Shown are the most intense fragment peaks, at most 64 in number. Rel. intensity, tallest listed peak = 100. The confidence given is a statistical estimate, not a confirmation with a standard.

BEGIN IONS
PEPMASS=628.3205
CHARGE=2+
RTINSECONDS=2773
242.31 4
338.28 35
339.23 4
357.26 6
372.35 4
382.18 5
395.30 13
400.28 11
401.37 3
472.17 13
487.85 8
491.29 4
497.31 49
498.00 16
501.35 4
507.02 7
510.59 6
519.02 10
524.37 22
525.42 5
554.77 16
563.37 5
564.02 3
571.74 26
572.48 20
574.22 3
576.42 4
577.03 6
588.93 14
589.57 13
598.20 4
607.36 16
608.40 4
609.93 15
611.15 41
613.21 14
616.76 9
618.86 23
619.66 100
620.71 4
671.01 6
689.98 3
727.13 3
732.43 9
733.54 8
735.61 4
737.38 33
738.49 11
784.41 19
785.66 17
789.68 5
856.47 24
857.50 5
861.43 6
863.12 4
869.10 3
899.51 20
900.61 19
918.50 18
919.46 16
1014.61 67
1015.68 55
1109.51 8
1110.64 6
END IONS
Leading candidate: IKDDFLGEYR - 99%
Calculated monoisotopic mass: 1254.6245 Da
Error: +1.6 ppm
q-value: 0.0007
Source protein: Ribokinase (RBK1, P25332)
Residues: 217-226
Organism: Saccharomyces cerevisiae
Precursor neutral mass: 1254.626 Da
Order taken from the database: F5-L6, Y9-R10
Peak labels:
619.66,p-H2O 2+
1014.61,y8
1015.68,y8 isotope
338.28,y2
571.74,y9 2+
524.37,y4
899.51,y7
784.41,y6
918.50,b8
472.17,b4
395.30,b7 2+
732.43,b6
357.26,b3
525.42,y4 isotope
789.68,b7
242.31,b2

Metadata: Taxonomy: Saccharomyces cerevisiae. Experimental condition: run type: fraction series; material: daughter cells; time: one synchronized cell cycle from virgin G1 cells; fraction: 4. The digesting enzyme was trypsin. Run on LTQ Orbitrap. MS2 resolution: low (0.5 m/z tolerance).